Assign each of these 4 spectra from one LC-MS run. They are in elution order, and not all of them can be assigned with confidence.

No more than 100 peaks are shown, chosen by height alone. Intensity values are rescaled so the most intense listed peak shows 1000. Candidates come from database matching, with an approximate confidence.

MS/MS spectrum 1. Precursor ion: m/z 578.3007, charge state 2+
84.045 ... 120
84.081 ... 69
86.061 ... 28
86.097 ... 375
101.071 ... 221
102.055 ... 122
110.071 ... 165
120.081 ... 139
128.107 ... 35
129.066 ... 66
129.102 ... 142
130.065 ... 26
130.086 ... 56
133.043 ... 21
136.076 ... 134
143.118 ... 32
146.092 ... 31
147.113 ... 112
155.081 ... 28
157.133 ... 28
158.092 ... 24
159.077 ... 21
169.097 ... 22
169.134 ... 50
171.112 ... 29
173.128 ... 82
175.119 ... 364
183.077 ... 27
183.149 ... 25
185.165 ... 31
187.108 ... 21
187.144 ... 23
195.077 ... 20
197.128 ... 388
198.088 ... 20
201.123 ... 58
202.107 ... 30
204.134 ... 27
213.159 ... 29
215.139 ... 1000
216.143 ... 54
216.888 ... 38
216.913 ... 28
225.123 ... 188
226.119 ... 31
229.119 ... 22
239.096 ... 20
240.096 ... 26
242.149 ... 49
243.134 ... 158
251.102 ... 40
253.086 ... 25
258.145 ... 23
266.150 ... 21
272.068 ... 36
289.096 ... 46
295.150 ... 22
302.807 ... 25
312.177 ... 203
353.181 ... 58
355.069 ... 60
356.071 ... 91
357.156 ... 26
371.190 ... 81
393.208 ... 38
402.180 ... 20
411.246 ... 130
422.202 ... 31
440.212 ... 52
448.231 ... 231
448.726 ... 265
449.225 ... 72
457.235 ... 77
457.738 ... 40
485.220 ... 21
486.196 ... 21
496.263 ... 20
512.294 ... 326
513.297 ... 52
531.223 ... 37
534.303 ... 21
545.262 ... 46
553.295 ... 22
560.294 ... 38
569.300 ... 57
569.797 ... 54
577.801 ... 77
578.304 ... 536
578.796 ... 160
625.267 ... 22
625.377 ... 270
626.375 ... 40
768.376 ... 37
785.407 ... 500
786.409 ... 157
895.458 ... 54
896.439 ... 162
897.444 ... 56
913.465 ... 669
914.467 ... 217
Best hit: [Acetyl]-SIQC[Carbamidomethyl]LTVHR
Probability correct: 80%
Precursor neutral mass: 1154.587 Da
Peak identities: y1 = 175.119 | y2 = 312.177 | y3 = 411.246 | y4 = 512.294 | y5 = 625.377 | y6 = 785.407 | y6++ = 393.208 | y7 = 913.465 | y7++ = 457.235 | b2 = 243.134 | b3 = 371.190 | b4 = 531.223 | y1-NH3 = 158.092 | y2-NH3 = 295.150 | y6-NH3 = 768.376 | y7-H2O = 895.458 | y7-NH3 = 896.439 | y7-H2O++ = 448.231 | y7-NH3++ = 448.726 | b2-H2O = 225.123 | b3-H2O = 353.181 | a1 = 102.055 | a2 = 215.139 | p-H2O++ = 569.300 | p++ = 578.304 | internal TV-CO = 173.128 | internal TV = 201.123 | internal IQ = 242.149 | internal QC[Carbamidomethyl] = 289.096 | internal IQC[Carbamidomethyl] = 402.180 | immonium Q-NH3 = 84.045 | immonium L/I = 86.097 | immonium Q = 101.071 | immonium H = 110.071 | immonium C(cam) = 133.043 | a2 isotope = 216.143 | y7-NH3++ isotope = 449.225 | y7++ isotope = 457.738 | y4 isotope = 513.297 | p-H2O++ isotope = 569.797 | y5 isotope = 626.375 | y6 isotope = 786.409 | y7-NH3 isotope = 897.444 | y7 isotope = 914.467

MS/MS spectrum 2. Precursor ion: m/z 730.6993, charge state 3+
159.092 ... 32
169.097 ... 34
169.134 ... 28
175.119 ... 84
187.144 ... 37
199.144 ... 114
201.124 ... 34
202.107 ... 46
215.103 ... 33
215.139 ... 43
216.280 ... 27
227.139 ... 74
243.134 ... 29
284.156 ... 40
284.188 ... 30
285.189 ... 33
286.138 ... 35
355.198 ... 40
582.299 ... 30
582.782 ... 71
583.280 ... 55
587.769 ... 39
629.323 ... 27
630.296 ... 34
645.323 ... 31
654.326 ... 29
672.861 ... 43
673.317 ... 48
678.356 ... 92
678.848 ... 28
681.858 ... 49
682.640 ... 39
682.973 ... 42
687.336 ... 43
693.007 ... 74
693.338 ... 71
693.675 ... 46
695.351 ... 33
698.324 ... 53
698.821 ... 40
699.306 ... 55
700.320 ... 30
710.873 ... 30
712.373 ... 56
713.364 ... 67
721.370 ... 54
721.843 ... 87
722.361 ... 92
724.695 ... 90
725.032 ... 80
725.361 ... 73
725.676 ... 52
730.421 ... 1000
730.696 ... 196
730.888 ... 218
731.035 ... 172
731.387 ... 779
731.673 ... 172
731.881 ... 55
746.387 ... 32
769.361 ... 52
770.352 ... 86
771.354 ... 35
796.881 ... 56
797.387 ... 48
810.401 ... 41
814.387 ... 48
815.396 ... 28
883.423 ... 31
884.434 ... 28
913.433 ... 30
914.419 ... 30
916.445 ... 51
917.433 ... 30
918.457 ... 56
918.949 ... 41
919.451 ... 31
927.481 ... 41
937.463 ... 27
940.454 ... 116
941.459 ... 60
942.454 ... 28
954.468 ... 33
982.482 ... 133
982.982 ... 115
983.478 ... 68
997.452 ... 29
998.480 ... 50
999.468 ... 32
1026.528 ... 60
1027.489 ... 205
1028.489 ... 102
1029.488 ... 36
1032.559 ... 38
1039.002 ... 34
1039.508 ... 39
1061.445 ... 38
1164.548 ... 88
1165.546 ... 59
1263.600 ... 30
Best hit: [Delta:H(2)C(2)]-ISGASEKDIVHSGLAYTMER
Probability correct: 55%
Precursor neutral mass: 2189.076 Da
Peak identities: y1 = 175.119 | y5 = 699.306 | y6 = 770.352 | y7 = 883.423 | y8 = 940.454 | y9 = 1027.489 | y10 = 1164.548 | y10++ = 582.782 | y11 = 1263.600 | y14++ = 810.401 | y16++ = 918.457 | y18++ = 982.482 | b2 = 227.139 | b3 = 284.156 | b4 = 355.198 | b8 = 814.387 | b9 = 927.481 | b10 = 1026.528 | b11++ = 582.299 | b13++ = 654.326 | b14++ = 710.873 | b15++ = 746.387 | b13-H2O++ = 645.323 | b19-H2O++ = 999.468 | a2 = 199.144 | p-H2O+++ = 724.695 | p+++ = 730.696 | y10++ isotope = 583.280 | p-H2O+++ isotope = 725.032 | p-H2O+++ 2nd isotope = 725.361 | p+++ isotope = 731.035 | y6 isotope = 771.354 | b8 isotope = 815.396 | y7 isotope = 884.434 | y8 isotope = 941.459 | y8 2nd isotope = 942.454 | y18++ isotope = 982.982 | y18++ 2nd isotope = 983.478 | y9 isotope = 1028.489 | y9 2nd isotope = 1029.488 | y10 isotope = 1165.546

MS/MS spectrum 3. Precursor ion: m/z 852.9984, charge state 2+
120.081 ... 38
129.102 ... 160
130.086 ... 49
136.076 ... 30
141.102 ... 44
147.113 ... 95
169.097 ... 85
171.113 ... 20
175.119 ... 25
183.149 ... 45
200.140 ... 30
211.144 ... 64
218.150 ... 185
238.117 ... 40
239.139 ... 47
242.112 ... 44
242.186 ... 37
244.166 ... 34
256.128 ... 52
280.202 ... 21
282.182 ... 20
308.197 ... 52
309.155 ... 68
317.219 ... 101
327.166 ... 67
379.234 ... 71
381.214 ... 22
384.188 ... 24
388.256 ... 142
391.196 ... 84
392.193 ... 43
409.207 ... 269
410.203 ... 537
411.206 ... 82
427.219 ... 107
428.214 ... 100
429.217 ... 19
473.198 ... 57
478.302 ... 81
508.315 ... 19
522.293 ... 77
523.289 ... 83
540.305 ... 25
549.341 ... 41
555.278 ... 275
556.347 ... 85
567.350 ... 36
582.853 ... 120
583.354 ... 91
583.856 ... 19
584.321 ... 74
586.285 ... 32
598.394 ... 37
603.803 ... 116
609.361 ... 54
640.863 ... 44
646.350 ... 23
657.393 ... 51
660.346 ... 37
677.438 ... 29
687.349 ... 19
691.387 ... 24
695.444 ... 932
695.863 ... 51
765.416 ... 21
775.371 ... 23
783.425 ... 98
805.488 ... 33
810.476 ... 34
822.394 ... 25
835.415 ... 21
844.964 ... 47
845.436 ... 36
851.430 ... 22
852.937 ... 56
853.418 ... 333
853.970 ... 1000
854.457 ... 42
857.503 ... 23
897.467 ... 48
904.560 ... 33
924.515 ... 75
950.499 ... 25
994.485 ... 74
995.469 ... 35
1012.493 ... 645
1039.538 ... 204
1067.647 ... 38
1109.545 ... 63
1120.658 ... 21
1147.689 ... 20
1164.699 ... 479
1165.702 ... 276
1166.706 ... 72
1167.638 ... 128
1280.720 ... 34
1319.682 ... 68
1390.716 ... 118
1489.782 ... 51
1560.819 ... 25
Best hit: [Delta:H(2)C(2)]-AASATLPPITVTPVVNK
Probability correct: 90%
Explained intensity: 29%; Precursor neutral mass: 1703.982 Da
Peak identities: y1 = 147.113 | y5 = 556.347 | y6 = 657.393 | y8 = 857.503 | y10 = 1067.647 | y11 = 1164.699 | y11++ = 582.853 | b2 = 169.097 | b3 = 256.128 | b4 = 327.166 | b5 = 428.214 | y1-H2O = 129.102 | y1-NH3 = 130.086 | b3-H2O = 238.117 | b4-H2O = 309.155 | b5-H2O = 410.203 | b6-H2O = 523.289 | a2 = 141.102 | internal LPP = 308.197 | internal PPITV = 508.315 | internal PPITVT = 609.361 | b5-H2O isotope = 411.206 | b5 isotope = 429.217 | y11++ isotope = 583.354 | y11++ 2nd isotope = 583.856 | y11 isotope = 1165.702 | y11 2nd isotope = 1166.706

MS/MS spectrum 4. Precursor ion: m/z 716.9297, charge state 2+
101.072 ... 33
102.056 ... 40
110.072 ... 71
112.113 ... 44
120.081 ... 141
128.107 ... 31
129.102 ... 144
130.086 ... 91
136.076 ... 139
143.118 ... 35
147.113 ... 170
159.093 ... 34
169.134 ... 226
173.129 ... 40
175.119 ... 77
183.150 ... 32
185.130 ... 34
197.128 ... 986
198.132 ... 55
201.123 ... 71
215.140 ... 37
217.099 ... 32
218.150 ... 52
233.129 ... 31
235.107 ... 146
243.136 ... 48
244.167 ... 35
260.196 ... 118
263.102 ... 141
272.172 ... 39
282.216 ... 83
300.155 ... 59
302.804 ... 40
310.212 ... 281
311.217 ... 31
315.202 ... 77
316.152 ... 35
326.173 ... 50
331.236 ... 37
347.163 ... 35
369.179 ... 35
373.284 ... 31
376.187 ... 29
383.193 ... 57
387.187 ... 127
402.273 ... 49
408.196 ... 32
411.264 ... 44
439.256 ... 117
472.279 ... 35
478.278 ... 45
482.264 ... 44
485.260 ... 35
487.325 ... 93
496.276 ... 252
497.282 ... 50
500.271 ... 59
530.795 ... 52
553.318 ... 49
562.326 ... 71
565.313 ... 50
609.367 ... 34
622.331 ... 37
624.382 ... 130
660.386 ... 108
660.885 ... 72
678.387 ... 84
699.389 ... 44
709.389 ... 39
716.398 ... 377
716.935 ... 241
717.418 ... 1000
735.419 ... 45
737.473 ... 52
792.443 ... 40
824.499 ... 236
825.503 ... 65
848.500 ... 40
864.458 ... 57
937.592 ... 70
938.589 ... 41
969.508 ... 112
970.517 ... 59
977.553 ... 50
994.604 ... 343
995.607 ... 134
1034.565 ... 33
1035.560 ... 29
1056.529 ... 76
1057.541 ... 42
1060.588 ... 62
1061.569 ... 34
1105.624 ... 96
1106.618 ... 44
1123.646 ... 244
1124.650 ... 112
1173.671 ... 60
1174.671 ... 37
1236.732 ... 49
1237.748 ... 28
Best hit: [Delta:H(2)C(2)]-LGIEGLSLHNILK
Probability correct: 70%
Precursor neutral mass: 1431.845 Da
Peak identities: y1 = 147.113 | y2 = 260.196 | y3 = 373.284 | y4 = 487.325 | y5 = 624.382 | y6 = 737.473 | y7 = 824.499 | y8 = 937.592 | y9 = 994.604 | y10 = 1123.646 | y10++ = 562.326 | y11 = 1236.732 | b2 = 197.128 | b3 = 310.212 | b4 = 439.256 | b5 = 496.276 | b6 = 609.367 | b10 = 1060.588 | b10++ = 530.795 | b11 = 1173.671 | y1-H2O = 129.102 | y1-NH3 = 130.086 | y10-H2O = 1105.624 | y10-H2O++ = 553.318 | b7-H2O = 678.387 | a1 = 112.113 | a2 = 169.134 | a3 = 282.216 | a4 = 411.264 | p++ = 716.935 | internal LS-CO = 173.129 | internal LS = 201.123 | internal IE-CO = 215.140 | internal IE = 243.136 | internal GIE = 300.155 | internal EGLS = 387.187 | internal LHNI = 478.278 | immonium E = 102.056 | immonium H = 110.072 | b2 isotope = 198.132 | b3 isotope = 311.217 | b5 isotope = 497.282 | y7 isotope = 825.503 | y8 isotope = 938.589 | y9 isotope = 995.607 | y10-H2O isotope = 1106.618 | y10 isotope = 1124.650 | b11 isotope = 1174.671

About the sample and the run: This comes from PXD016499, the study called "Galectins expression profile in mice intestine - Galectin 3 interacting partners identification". The origin of the sample is Mus musculus. Sample conditions: strain: C57BL/6; material: jejunum enterocytes. Protease used: trypsin. Dissociation method: HCD.